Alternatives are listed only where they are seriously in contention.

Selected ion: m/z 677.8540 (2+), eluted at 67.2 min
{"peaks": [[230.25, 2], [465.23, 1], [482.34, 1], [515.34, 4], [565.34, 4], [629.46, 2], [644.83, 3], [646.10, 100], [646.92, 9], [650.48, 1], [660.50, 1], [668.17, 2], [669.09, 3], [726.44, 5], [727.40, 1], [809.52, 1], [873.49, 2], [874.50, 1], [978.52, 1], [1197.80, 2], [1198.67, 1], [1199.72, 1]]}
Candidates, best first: {"(+229.16)-FGYEM(+15.99)PPIR": "high"}
Modifications: a TMT 6/10/11-plex tag on the N-terminus and oxidation on M5
Calculated monoisotopic mass: 1353.6954 Da
Precursor error: -1.4 ppm
Matched intensity: 9%
Cleavages seen: 2 of 8
Protein match: 3-octaprenyl-4hydroxybenzoate decarboxylase (Synpcc7942_2588, Q31K01)
Taxon: Synechococcus elongatus
Precursor neutral mass: 1353.693 Da
Stretches of unproven order: F1-E4, P6-R9
Annotated peaks: 669.09 is parent-18^2 | 726.44 is b4 | 727.40 is b4 iso1 | 873.49 is b5 | 874.50 is b5 iso1

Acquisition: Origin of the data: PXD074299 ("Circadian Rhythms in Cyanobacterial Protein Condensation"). The biological material was derived from Synechococcus elongatus PCC 7942 = FACHB-805. The study asks how the circadian clock controls glycogen metabolism in the cyanobacterium Synechococcus elongatus PCC 7942, focusing on rhythmic condensation of glycogen synthase GlgA. Cells collected at dawn and dusk were separated into insoluble pellet and soluble supernatant fractions, and their proteomes were compared by TMT-labelled quantitative proteomics. The sample: strain: PCC 7942; time: dusk; extract: insoluble pellet fraction. The proteins had been digested by trypsin. MS/MS on Orbitrap Fusion Lumos, fragmentation by CID. Fragment masses are of low resolution, good to about 0.5 m/z.